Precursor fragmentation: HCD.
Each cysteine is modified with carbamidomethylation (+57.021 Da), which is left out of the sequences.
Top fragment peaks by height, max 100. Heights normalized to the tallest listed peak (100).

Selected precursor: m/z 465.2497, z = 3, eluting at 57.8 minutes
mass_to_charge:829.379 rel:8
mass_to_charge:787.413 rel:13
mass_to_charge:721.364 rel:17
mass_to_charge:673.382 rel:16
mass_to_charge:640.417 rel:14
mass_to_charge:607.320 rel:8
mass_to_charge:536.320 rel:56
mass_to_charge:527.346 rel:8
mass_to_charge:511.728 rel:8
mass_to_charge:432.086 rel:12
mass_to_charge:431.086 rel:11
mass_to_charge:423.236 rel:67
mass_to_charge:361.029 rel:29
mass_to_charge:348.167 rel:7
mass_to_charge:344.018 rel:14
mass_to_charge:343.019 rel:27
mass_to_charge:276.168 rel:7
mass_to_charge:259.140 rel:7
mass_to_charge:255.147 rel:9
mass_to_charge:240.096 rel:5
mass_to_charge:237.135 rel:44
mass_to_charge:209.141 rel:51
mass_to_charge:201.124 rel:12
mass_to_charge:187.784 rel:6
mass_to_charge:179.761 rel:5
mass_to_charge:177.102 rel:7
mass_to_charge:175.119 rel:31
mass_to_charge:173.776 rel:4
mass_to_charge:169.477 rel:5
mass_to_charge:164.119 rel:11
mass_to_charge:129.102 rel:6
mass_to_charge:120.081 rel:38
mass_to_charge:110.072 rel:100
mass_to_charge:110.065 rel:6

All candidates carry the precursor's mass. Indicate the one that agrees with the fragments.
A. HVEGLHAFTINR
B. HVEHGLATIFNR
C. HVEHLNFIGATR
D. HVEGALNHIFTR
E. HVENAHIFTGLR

D, HVEGALNHIFTR. The number of matched b and y ions is 2 for A, 2 for B, 3 for C, 8 for D and 2 for E.

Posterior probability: 0.99
Fragment ions:
- b2-H2O++, 110.065
- immonium H, 110.072
- immonium F, 120.081
- y1, 175.119
- a2, 209.141
- b2, 237.135
- y2-NH3, 259.140
- y2, 276.168
- b3-H2O, 348.167
- y3, 423.236
- y4, 536.320
- b6, 607.320
- y5, 673.382
- b7, 721.364